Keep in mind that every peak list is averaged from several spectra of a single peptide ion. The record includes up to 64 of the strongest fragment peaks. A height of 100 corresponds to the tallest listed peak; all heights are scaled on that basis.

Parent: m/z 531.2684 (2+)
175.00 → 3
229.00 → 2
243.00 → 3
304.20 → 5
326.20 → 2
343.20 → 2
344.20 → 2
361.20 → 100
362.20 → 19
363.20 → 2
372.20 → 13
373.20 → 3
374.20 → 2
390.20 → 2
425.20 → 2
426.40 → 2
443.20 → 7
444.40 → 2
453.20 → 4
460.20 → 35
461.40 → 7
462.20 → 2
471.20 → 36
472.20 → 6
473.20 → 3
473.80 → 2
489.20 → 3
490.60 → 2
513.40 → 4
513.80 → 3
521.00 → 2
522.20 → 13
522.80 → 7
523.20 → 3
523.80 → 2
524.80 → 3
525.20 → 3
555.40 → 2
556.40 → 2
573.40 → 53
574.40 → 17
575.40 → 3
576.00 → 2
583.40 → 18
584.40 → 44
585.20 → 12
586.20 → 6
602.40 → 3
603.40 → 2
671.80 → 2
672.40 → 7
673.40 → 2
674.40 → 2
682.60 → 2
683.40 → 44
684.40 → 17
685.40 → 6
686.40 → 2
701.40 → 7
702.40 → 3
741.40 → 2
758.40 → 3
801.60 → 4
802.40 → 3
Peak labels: y2 (304.20) | y3 (361.20) | y4 (460.20) | y5 (573.40) | y6 (672.40) | b3 (390.20) | b4 (489.20) | b5 (602.40) | b6 (701.40) | b7 (758.40) | y3-17 (344.20) | b3-18 (372.20) | b4-18 (471.20) | b5-18 (584.40) | b6-18 (683.40) | precursor-18^2+ (522.20) | b3-18 M+1 (373.20) | y4 M+1 (461.40) | b4-18 M+1 (472.20) | y5 M+1 (574.40) | b6-18 M+1 (684.40) | b6 M+1 (702.40)
Match: EMEVLVGER - almost certain, 99%
Elemental formula: C44H76N12O16S
Theoretical neutral mass: 1060.5223 Da

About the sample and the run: Sample from Danio rerio. The method of fragmentation was CID. Fragments were measured at unit resolution, so match them within 0.5 m/z.